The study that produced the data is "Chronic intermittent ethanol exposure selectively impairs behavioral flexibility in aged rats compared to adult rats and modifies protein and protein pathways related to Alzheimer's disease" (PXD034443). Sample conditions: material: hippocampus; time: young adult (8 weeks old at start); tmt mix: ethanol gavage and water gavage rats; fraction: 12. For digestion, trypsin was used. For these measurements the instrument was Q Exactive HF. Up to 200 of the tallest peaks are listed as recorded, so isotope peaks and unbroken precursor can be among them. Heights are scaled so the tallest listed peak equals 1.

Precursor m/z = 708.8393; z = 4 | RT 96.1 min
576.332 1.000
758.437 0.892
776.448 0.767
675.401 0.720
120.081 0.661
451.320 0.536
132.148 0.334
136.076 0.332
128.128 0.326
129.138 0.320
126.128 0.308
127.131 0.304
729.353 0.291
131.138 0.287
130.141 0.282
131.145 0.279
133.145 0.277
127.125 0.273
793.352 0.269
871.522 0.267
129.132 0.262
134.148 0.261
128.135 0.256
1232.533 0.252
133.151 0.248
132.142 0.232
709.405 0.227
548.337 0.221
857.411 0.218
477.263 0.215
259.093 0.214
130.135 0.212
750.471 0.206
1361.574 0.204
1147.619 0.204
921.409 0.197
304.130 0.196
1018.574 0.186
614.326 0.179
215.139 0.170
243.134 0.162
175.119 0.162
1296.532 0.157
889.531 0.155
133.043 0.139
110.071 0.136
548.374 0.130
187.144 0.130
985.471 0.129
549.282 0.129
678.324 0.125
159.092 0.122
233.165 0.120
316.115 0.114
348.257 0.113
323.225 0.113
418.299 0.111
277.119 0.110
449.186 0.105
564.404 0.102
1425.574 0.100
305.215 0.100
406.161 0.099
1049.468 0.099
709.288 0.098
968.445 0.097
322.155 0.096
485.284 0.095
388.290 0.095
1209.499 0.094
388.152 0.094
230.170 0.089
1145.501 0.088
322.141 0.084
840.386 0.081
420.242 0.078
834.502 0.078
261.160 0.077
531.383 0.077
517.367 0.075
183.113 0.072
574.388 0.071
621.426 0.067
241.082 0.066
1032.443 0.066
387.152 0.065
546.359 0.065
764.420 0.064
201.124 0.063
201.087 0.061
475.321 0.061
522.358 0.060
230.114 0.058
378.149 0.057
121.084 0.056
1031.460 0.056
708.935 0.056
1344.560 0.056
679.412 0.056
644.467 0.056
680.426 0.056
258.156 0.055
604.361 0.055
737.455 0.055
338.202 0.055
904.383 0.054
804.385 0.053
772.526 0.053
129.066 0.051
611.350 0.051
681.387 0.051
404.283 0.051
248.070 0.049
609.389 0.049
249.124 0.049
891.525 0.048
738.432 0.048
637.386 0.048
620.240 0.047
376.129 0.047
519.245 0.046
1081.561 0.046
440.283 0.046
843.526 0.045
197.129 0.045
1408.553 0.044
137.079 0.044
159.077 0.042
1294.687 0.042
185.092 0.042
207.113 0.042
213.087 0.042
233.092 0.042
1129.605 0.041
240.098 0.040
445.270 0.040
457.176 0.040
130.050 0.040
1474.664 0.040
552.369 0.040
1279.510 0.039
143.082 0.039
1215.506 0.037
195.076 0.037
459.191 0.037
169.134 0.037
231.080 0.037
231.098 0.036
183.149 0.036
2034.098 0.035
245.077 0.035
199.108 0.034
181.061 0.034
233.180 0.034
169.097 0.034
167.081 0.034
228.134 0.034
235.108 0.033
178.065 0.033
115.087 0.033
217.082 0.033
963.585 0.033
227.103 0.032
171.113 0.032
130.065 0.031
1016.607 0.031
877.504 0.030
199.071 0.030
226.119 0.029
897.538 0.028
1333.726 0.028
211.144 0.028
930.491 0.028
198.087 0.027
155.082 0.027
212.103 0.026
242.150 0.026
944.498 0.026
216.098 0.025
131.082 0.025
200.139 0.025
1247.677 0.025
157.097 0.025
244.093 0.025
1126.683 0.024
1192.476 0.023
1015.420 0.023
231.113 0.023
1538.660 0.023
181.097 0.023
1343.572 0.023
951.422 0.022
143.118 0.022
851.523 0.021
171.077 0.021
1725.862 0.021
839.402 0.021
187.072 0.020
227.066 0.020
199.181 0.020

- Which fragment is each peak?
  120.081 Imm-F
121.084 Imm-F 13C
126.128 tag reporter
127.125 tag reporter
127.131 tag reporter
128.128 tag reporter
128.135 tag reporter
129.132 tag reporter
129.138 tag reporter
130.135 tag reporter
130.141 tag reporter
131.138 tag reporter
131.145 tag reporter
132.142 tag reporter
132.148 tag reporter
133.043 Imm-C(cam)
133.145 tag reporter
133.151 tag reporter
134.148 tag reporter
157.097 int. GV
175.119 y1
183.113 int. VT-H2O
187.144 int. TI-CO
197.129 int. TI-H2O
199.071 int. ES-H2O
200.139 int. NI-CO
201.124 int. VT
215.139 int. TI
216.098 int. QD-CO
217.082 int. ES
227.066 int. DE-H2O
228.134 int. NI
231.098 int. EE-CO
233.165 int. FI-CO
241.082 int. EE-H2O
243.134 int. IE
244.093 int. QD
245.077 int. DE
248.070 int. SC[Carbamidomethyl]
249.124 int. EF-CO
258.156 y2-CH4SO
259.093 int. EE
261.160 int. FI
277.119 int. EF
305.215 whole tag
322.155 y2
376.129 int. SC[Carbamidomethyl]Q
388.152 int. EEF-H2O
406.161 int. EEF
420.242 b1
477.263 b2
485.284 y4-CH4SO
519.245 int. IEEF
548.337 a3
549.282 y4
576.332 b3
614.326 y5-CH4SO
675.401 b4
678.324 y5
729.353 y6-CH4SO
758.437 b5-H2O
776.448 b5
793.352 y6
857.411 y7-CH4SO
871.522 b6-H2O
889.531 b6
904.383 y7-NH3
921.409 y7
985.471 y8-CH4SO
1018.574 b7
1031.460 y8-H2O
1032.443 y8-NH3
1049.468 y8
1129.605 b8-H2O
1145.501 y9-CH4SO
1147.619 b8
1192.476 y9-NH3
1209.499 y9
1232.533 y10-CH4SO
1279.510 y10-NH3
1294.687 b9
1296.532 y10
1361.574 y11-CH4SO
1408.553 y11-NH3
1425.574 y11
1474.664 y12-CH4SO
1538.660 y12

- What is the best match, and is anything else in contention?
  1) [TMTpro]-DGVVTIEEFIESC[Carbamidomethyl]QQDENIM[Oxidation]R	very high

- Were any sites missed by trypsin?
  Zero.

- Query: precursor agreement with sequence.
  Since the calculated m/z is 708.8392, the error works out to +0.1 ppm.

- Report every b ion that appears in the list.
  b1, b2, b3, b4, b5, b6, b7, b8 and b9.